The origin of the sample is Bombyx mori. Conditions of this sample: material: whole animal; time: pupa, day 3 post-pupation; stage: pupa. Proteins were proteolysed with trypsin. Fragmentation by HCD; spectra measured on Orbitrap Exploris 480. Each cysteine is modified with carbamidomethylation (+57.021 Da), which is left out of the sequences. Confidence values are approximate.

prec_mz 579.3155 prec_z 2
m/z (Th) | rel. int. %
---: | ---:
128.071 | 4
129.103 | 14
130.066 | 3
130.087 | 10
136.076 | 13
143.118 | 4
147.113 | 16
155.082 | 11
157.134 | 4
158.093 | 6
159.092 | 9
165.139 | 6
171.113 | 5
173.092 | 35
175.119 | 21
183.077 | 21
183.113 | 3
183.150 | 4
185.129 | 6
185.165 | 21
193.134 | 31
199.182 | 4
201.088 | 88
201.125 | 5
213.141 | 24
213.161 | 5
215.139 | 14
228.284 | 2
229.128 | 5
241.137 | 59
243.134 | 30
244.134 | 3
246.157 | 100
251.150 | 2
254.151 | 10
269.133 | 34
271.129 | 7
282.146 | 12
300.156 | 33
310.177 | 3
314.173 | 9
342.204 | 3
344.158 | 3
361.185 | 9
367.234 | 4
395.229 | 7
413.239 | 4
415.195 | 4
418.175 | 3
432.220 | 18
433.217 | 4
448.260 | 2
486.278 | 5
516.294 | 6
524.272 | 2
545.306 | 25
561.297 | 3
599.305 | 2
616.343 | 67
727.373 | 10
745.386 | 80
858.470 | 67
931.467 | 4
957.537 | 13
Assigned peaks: {"y1 +R": 175.119, "y2 +A": 246.157, "y3 +D": 361.185, "y4 +A": 432.220, "y5 +L": 545.306, "y6 +A": 616.343, "y7 +E": 745.386, "y8 +L": 858.470, "y9 +V": 957.537, "b2 +EA": 201.088, "b3 +V": 300.156, "b4 +L": 413.239, "y1-NH3": 158.093, "y2-NH3": 229.128, "y3-NH3": 344.158, "y4-NH3": 415.195, "y7-H2O": 727.373, "b2-H2O": 183.077, "b3-H2O": 282.146, "b4-H2O": 395.229, "b5-H2O": 524.272, "a2": 173.092, "int(AV-CO)": 143.118, "int(AL-CO)": 157.134, "int(AV)": 171.113, "int(AL)": 185.129, "int(VL-CO)": 185.165, "int(VL)": 213.161, "int(LE-CO)": 215.139, "int(LE)": 243.134, "int(LEA)": 314.173, "int(VLE)": 342.204}
Top candidate: EAVLEALADAR, 99%
Formula: C49H84N14O18
Monoisotopic mass: 1156.6088 Da
Mass error: +6.6 ppm
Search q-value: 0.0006
Measured neutral mass: 1156.616 Da
Stretches of unproven order: E1-A2